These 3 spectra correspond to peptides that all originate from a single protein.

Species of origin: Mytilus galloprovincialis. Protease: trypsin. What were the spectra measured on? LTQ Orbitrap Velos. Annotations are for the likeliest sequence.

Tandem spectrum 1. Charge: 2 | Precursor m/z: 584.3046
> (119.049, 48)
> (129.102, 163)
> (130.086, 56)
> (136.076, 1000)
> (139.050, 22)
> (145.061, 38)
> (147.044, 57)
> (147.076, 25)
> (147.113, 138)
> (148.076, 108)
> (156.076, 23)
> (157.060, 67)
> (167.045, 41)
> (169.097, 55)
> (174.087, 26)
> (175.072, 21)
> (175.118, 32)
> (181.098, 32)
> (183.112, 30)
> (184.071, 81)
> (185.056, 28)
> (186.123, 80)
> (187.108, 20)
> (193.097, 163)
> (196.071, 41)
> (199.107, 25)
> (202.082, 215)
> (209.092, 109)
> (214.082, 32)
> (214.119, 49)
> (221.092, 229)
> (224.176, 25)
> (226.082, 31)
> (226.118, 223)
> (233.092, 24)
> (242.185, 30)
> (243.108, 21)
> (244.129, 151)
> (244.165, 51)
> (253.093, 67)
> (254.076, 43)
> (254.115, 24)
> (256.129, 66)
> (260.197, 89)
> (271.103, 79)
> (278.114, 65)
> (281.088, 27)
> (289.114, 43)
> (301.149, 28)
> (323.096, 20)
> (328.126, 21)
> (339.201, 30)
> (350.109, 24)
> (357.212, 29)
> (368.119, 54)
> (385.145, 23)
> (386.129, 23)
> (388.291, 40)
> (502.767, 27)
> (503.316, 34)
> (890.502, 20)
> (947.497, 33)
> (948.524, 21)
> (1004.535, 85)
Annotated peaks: 136.076 is immonium Y | 221.092 is b2 | 202.082 is SN internal | 193.097 is a2 | 129.102 is y1-H2O | 244.129 is DK internal | 147.113 is y1 | 260.197 is y2 | 1004.535 is y10 | 184.071 is SN-H2O internal | 186.123 is NV-CO internal | 271.103 is SSN-H2O internal | 157.060 is SS-H2O internal | 278.114 is b3 | 130.086 is y1-NH3 | 214.119 is NV internal | 289.114 is SSN internal | 388.291 is y3 | 145.061 is GS internal | 503.316 is y4 | 242.185 is y2-H2O | 357.212 is DKI internal | 301.149 is SNV internal | 502.767 is y10^2 | 174.087 is SN-CO internal | 147.076 is SS-CO internal | 175.072 is SS internal | 890.502 is y8
Peptide matches:
#1 YGGSSNVDKIK (prob. 0.99)

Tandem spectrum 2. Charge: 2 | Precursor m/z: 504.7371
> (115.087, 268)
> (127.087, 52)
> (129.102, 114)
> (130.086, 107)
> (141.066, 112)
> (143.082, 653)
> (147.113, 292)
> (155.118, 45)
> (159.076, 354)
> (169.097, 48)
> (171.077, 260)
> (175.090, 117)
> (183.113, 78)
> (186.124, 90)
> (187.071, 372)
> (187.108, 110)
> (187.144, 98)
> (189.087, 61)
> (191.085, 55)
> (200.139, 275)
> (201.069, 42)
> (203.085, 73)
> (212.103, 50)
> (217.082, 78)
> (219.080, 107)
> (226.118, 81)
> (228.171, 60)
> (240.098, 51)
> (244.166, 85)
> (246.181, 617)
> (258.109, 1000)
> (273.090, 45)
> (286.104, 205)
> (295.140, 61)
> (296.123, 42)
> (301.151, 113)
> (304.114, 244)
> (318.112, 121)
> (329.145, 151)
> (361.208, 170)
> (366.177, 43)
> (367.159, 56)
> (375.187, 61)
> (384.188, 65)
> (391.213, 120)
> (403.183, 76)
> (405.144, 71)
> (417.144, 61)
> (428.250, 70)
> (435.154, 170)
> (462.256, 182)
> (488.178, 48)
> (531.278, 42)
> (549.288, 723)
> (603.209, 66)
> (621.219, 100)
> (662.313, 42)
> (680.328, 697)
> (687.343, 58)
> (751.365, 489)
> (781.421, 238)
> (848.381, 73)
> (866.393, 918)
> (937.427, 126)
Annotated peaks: 258.109 is b3 | 866.393 is y8 | 549.288 is y5 | 680.328 is y6 | 143.082 is b2 | 246.181 is y2 | 751.365 is y7 | 187.071 is AD internal | 159.076 is AD-CO internal | 147.113 is y1 | 115.087 is a2 | 171.077 is ST-H2O internal | 304.114 is STD internal | 286.104 is STD-H2O internal | 462.256 is y4 | 435.154 is MSTD internal | 361.208 is y3 | 329.145 is b4 | 937.427 is y9 | 318.112 is DAM internal | 175.090 is AM-CO internal | 129.102 is y1-H2O | 301.151 is a4 | 130.086 is y1-NH3 | 219.080 is MS internal | 217.082 is TD internal | 403.183 is STDV internal | 848.381 is y8-H2O | 203.085 is AM internal | 405.144 is DAMS internal | 189.087 is ST internal | 228.171 is y2-H2O | 191.085 is MS-CO internal | 240.098 is b3-H2O | 201.069 is MS-H2O internal | 531.278 is y5-H2O | 662.313 is y6-H2O
Peptide matches:
#1 AADAMSTDVK (prob. 0.99)

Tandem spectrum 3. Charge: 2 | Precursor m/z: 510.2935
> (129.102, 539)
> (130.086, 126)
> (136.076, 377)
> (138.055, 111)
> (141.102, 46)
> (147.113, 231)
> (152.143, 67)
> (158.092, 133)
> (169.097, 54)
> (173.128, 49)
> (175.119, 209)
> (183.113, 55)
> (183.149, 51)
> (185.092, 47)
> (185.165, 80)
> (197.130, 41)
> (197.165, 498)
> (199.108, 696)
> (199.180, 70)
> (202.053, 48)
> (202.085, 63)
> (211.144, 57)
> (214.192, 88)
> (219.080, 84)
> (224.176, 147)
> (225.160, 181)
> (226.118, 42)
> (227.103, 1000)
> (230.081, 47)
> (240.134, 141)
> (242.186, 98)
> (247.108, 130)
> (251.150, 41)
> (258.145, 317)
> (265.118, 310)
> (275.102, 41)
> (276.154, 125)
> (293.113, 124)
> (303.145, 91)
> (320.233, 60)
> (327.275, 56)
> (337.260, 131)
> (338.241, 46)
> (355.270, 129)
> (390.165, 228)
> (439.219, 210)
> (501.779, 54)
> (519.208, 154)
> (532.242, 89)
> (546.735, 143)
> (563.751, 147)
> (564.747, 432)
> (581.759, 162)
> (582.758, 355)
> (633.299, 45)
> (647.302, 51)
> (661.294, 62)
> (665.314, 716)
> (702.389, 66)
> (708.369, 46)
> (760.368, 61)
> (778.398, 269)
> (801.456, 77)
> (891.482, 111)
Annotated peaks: 665.314 is y5 | 129.102 is y1-H2O | 136.076 is immonium Y | 258.145 is y2-H2O | 778.398 is y6 | 147.113 is y1 | 390.165 is PEY internal | 439.219 is y3 | 225.160 is b2-NH3 | 519.208 is PEYE internal | 224.176 is b2-H2O | 337.260 is b3-H2O | 355.270 is b3 | 130.086 is y1-NH3 | 276.154 is y2 | 891.482 is y7 | 242.186 is b2 | 214.192 is a2 | 327.275 is a3 | 501.779 is prec-NH3^2 | 647.302 is y5-H2O | 338.241 is b3-NH3
Peptide matches:
#1 KLIPEYEK (prob. 0.99)

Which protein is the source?
Protein disulfide-isomerase (MGAL_10B041861, A0A8B6G1S8).

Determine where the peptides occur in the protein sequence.
KLIPEYEK (51-58), AADAMSTDVK (166-175), YGGSSNVDKIK (213-223).

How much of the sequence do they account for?
Together they cover 29 out of 492 residues (6%).